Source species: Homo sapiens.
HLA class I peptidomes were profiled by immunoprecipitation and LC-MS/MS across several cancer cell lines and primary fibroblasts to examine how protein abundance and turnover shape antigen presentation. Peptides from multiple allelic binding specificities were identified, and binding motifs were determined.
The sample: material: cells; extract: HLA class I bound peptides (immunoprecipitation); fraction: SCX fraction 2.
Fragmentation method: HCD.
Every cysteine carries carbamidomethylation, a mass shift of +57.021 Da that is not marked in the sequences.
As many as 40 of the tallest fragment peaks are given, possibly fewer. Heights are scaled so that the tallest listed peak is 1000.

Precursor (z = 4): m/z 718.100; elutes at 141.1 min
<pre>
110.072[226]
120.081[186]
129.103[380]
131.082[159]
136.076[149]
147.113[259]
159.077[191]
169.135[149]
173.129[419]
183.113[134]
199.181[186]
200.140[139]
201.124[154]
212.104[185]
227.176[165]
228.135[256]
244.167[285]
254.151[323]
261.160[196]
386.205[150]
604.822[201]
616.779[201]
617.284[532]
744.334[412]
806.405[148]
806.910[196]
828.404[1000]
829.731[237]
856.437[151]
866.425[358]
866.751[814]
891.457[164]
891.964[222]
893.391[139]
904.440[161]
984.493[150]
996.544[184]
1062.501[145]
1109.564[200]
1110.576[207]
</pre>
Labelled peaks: 828.404 [y22 3+]; 866.751 [y23 3+]; 617.284 [y5-NH3]; 173.129 [int. SI-CO]; 744.334 [y13 2+]; 129.103 [y1-H2O]; 254.151 [b3-H2O]; 244.167 [a3]; 147.113 [y1]; 159.077 [b2]; 212.104 [int. PN]; 996.544 [b10]; 904.440 [y24 3+]; 131.082 [a2]; 201.124 [int. SI]; 386.205 [y3-H2O]; 183.113 [int. SI-H2O]
Top hit: ASIN(deam)PVTGRVEEKPPNPMEGMTEEQK
Reliability: uncertain
Other candidates: ASINPVTGRVEEKPPNPMEGMTEEQK selected as M+1 [outside chance]
A deamidated peptide is hard to tell from a heavier isotope of the unmodified one.
Precursor neutral mass: 2868.371 Da